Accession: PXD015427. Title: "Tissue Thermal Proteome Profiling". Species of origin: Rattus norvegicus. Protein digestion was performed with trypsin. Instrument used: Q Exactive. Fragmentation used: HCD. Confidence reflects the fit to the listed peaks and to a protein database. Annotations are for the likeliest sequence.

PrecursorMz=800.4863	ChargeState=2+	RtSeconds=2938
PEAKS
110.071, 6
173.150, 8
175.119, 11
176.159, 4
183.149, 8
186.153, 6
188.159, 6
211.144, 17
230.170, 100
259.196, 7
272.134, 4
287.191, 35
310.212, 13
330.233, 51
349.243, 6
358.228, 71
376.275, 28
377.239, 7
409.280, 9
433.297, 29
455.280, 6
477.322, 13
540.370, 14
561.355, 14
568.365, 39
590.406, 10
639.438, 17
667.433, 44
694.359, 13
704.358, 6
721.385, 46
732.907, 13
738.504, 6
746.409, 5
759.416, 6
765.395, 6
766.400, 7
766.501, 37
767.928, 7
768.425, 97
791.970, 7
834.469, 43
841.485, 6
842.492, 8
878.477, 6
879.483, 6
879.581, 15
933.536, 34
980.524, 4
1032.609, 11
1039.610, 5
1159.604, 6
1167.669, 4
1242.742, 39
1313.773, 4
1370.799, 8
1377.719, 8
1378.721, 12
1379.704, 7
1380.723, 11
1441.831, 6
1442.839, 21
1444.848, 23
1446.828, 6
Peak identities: y1 = 376.275 | y2 = 433.297 | y3 = 561.355 | y4 = 721.385 | y5 = 834.469 | y6 = 933.536 | y7 = 1032.609 | y9 = 1242.742 | y10 = 1313.773 | b1 = 287.191 | b2 = 358.228 | b3 = 455.280 | b4 = 568.365 | b5 = 667.433 | b6 = 766.501 | b7 = 879.581 | b8 = 1039.610 | b9 = 1167.669 | y4-NH3 = 704.358 | a1 = 259.196 | a2 = 330.233 | a4 = 540.370 | a5 = 639.438 | a6 = 738.504 | parent-NH3++ = 791.970 | PL-CO internal = 183.149 | PL internal = 211.144 | PLV internal = 310.212 | PLVV internal = 409.280 | intact tag = 230.170
Proposed peptide: [TMT6plex]-GAPLVVIC[Carbamidomethyl]QGK[TMT6plex]
Reliability: 0.99
Runners-up: none in contention
Modified residues: a TMT 6/10/11-plex tag on the N-terminus, carbamidomethylation on C8 and a TMT 6/10/11-plex tag on K11; Molecular formula: C66[13C]8H128N16[15N]2O18S; Error: -0.2 ppm; Explained intensity: 67%; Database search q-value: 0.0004; Source protein: Dihydropyrimidinase-related protein 3 (Dpysl3, Q62952); Protein positions: 441-451; Neutral mass: 1598.958 Da; Residues the ladder does not order: none